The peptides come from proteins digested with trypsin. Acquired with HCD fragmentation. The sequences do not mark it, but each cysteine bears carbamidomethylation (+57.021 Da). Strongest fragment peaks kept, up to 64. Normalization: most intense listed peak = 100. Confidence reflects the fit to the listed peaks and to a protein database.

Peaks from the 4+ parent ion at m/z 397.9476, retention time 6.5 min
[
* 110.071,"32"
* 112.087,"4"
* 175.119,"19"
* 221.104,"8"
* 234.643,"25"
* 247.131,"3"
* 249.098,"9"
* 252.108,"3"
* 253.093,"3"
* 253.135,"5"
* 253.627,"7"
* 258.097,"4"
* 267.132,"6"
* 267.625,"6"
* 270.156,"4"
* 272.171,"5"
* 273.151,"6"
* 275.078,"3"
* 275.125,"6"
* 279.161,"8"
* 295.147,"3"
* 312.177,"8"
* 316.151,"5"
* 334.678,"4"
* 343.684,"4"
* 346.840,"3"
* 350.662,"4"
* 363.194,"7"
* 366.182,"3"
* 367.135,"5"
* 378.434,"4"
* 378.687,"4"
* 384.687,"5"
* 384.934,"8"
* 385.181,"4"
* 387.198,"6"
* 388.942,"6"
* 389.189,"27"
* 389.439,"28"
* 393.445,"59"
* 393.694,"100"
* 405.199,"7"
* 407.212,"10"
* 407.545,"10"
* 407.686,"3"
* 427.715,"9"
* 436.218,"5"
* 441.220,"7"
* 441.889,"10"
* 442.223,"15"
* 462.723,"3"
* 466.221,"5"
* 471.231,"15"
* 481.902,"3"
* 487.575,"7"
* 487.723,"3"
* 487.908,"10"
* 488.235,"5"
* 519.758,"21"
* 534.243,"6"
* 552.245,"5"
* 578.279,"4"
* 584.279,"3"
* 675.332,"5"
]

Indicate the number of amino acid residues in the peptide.
Its length is 12 residues.

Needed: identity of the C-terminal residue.
Arginine, i.e. R.

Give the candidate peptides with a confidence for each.
QHREPSEQEHRR - 99%

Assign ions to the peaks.
imm(H) 110.071
imm(R-NH3) 112.087
y1 175.119
y3²⁺ 234.643
b2-NH3 249.098
b4-H2O²⁺ 267.132
b4-NH3²⁺ 267.625
b5-NH3²⁺ 316.151
y8³⁺ 346.840
y5²⁺ 363.194
prec-H2O⁴⁺ 393.445
prec-NH3⁴⁺ 393.694
b3-NH3 405.199
y6²⁺ 427.715
y10³⁺ 441.889
y10³⁺+i 442.223
y7²⁺ 471.231
y11³⁺ 487.575
b8-H2O²⁺ 487.723
y11³⁺+i 487.908
y8²⁺ 519.758
b4-NH3 534.243
b9-H2O²⁺ 552.245
y9²⁺ 584.279